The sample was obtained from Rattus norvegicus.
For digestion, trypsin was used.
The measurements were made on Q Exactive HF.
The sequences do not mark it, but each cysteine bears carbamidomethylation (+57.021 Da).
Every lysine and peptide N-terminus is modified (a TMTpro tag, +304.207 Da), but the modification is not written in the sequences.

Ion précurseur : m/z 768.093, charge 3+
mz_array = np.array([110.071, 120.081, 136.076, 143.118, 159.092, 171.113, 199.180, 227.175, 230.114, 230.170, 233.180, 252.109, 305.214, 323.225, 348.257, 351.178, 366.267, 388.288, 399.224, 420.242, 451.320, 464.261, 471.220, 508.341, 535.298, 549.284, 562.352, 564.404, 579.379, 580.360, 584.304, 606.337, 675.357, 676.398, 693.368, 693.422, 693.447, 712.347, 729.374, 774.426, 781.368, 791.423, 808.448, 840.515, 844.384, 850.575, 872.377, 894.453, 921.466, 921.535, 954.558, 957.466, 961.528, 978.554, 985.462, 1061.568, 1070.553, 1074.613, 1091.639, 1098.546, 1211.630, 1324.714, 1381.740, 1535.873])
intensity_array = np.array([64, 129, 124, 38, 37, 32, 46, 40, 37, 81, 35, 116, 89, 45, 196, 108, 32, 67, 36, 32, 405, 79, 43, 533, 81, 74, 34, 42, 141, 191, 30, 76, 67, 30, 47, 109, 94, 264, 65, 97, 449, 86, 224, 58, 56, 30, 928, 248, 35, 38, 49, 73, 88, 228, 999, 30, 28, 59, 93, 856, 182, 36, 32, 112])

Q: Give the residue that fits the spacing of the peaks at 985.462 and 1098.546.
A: Delta = 113.084; match: leucine or isoleucine (L/I) (residue mass 113.084).

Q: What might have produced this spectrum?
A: {"DEYCILILGLDNAGK": 0.99}

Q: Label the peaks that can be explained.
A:
y1	451.320
y2	508.341
y3	579.379
y4	693.422
y5	808.448
y6	921.535
y7	978.554
y8	1091.639
b1	420.242
b2	549.284
b3	712.347
b4	872.377
b5	985.462
b6	1098.546
b7	1211.630
b8	1324.714
b9	1381.740
y3-NH3	562.352
y4-NH3	676.398
y5-NH3	791.423
y7-NH3	961.528
y8-NH3	1074.613
a4	844.384
a5	957.466
a6	1070.553
LG-CO internal	143.118
LG internal	171.113
IL-CO internal	199.180
IL internal	227.175
LGLD internal	399.224
immonium Y	136.076
tag ion	305.214